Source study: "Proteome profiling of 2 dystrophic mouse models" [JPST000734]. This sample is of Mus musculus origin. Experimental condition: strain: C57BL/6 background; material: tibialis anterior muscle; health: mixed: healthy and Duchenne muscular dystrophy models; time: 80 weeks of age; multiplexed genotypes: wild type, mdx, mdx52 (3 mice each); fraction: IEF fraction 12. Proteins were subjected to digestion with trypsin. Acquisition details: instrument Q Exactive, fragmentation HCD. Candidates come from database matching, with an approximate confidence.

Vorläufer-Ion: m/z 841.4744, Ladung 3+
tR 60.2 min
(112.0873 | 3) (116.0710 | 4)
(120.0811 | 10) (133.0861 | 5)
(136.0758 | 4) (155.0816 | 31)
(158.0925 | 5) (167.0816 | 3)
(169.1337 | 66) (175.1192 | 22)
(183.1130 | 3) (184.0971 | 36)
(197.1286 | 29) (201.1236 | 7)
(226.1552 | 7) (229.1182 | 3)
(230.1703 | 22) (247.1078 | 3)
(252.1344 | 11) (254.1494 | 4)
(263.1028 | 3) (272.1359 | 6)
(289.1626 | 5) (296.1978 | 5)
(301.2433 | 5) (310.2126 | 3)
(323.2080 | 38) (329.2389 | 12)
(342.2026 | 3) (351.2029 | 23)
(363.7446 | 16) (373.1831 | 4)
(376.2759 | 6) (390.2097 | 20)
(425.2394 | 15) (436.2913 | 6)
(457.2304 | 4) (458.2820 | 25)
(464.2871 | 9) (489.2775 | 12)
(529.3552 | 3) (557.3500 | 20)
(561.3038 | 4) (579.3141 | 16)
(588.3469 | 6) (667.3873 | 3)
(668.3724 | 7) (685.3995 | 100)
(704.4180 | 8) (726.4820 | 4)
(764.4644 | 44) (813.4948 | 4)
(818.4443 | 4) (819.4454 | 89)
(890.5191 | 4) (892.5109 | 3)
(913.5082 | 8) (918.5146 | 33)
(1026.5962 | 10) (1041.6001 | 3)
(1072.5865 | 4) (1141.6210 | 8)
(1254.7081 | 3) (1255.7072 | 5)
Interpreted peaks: 112.0873 imm. R-NH3; 120.0811 imm. F; 155.0816 PG internal; 158.0925 y1-NH3; 169.1337 VP-CO internal; 175.1192 y1; 183.1130 VT-H2O internal; 197.1286 VP internal; 201.1236 VT internal; 229.1182 EV internal; 230.1703 tag ion; 252.1344 PGP internal; 254.1494 VPG internal; 263.1028 FD internal; 272.1359 y2-NH3; 289.1626 y2; 296.1978 PVV internal; 301.2433 a1; 310.2126 PVL internal; 329.2389 b1; 342.2026 LK[+100.0160] internal; 351.2029 VPGP internal; 373.1831 y3-NH3; 390.2097 y3; 425.2394 K[+100.0160]PV internal; 457.2304 DLK[+100.0160] internal; 458.2820 b2; 464.2871 PGPVL internal; 489.2775 y4; 529.3552 a3; 557.3500 b3; 579.3141 PGPVLD internal; 588.3469 y5; 667.3873 y6-H2O; 668.3724 y6-NH3; 685.3995 y6; 704.4180 b4; 819.4454 b5; 890.5191 a6; 913.5082 y7; 918.5146 b6; 1026.5962 y8; 1072.5865 b8; 1141.6210 y9; 1254.7081 y10
Assignment: [+229.1629]-VEVFDVPGPVLDLK[+100.0160]PVVTNR - probable, 90%
Mods: a TMT 6/10/11-plex tag on the N-terminus and succinylation on K14
Molecular formula: C113[13C]4H189N26[15N]O34
Calculated mass: 2521.3995 Da
Bonds covered: 17 of 19
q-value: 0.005
Protein: Titin (Ttn, A2ASS6)
Order not shown by the fragments: P7-G8, P9-V10